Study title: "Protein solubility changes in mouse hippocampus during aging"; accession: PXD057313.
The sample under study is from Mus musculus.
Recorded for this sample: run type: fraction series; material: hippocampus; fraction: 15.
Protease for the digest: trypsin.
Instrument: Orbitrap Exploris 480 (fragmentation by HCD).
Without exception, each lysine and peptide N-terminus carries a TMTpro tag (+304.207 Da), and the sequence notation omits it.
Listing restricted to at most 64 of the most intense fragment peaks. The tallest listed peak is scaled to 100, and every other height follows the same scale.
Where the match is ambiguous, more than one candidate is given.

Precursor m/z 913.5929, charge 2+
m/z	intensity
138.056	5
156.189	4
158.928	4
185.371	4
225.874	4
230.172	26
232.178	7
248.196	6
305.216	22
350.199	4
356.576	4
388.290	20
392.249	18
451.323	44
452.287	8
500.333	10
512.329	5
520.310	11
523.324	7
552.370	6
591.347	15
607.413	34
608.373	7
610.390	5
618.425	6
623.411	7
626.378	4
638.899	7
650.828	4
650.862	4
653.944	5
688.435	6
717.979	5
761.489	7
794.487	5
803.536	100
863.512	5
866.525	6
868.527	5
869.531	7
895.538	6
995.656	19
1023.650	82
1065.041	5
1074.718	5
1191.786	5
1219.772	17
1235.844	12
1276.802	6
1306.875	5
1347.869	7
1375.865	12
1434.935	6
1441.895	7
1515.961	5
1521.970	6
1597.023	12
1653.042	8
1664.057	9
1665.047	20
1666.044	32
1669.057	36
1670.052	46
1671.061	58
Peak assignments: 803.54 = y5 | 1023.65 = b4 | 451.32 = y1 | 607.41 = y3 | 305.22 = whole tag | 995.66 = a4 | 392.25 = b1 | 1219.77 = b6 | 591.35 = b3 | 1235.84 = y6 | 1375.87 = b8 | 520.31 = b2 | 1347.87 = a8 | 638.90 = b7^2 | 1276.80 = b7 | 1434.94 = y8 | 618.43 = y6^2 | 688.44 = b8^2 | 1306.88 = y7 | 512.33 = b4^2 | 610.39 = b6^2 | 717.98 = y8^2 | 653.94 = y7^2
Proposed sequence: SQAKPVGVK
Confidence: 99%
Monoisotopic mass: 1825.1607 Da; Error: +5.8 ppm; Backbone bonds with an ion: 7 of 8; From protein: Activator of 90 kDa heat shock protein ATPase homolog 1 (Ahsa1, Q8BK64); Location: 195-203; Neutral mass: 1825.171 Da; Order not shown by the fragments: P5-V6